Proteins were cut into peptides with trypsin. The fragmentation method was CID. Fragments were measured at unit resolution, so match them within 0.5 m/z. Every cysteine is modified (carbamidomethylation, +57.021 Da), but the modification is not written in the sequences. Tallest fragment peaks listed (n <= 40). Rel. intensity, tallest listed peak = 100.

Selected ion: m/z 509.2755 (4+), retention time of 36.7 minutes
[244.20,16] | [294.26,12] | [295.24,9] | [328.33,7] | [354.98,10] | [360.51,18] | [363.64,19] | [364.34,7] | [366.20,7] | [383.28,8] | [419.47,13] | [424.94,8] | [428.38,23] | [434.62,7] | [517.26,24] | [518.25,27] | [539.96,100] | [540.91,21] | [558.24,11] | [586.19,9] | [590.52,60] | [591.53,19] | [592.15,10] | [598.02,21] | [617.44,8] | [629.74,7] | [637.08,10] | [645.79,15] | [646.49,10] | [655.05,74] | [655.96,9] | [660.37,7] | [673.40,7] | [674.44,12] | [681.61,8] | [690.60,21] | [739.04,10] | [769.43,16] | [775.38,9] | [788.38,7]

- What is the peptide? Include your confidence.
  - KKGDEPAETPLAQAKPEPK - very high, 99%

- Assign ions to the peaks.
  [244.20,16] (y2) | [294.26,12] (?) | [295.24,9] (?) | [328.33,7] (b6(2+)) | [354.98,10] (?) | [360.51,18] (?) | [363.64,19] (b7(2+)) | [364.34,7] (?) | [366.20,7] (?) | [383.28,8] (?) | [419.47,13] (?) | [424.94,8] (?) | [428.38,23] (b8(2+)) | [434.62,7] (y8(2+)) | [517.26,24] (?) | [518.25,27] (b10-H2O(2+)) | [539.96,100] (y10(2+)) | [540.91,21] (?) | [558.24,11] (b5) | [586.19,9] (?) | [590.52,60] (y11(2+)) | [591.53,19] (?) | [592.15,10] (?) | [598.02,21] (?) | [617.44,8] (?) | [629.74,7] (?) | [637.08,10] (?) | [645.79,15] (?) | [646.49,10] (?) | [655.05,74] (y12(2+) or b6) | [655.96,9] (?) | [660.37,7] (?) | [673.40,7] (?) | [674.44,12] (b13-H2O(2+)) | [681.61,8] (?) | [690.60,21] (y13(2+)) | [739.04,10] (y14(2+)) | [769.43,16] (?) | [775.38,9] (?) | [788.38,7] (?)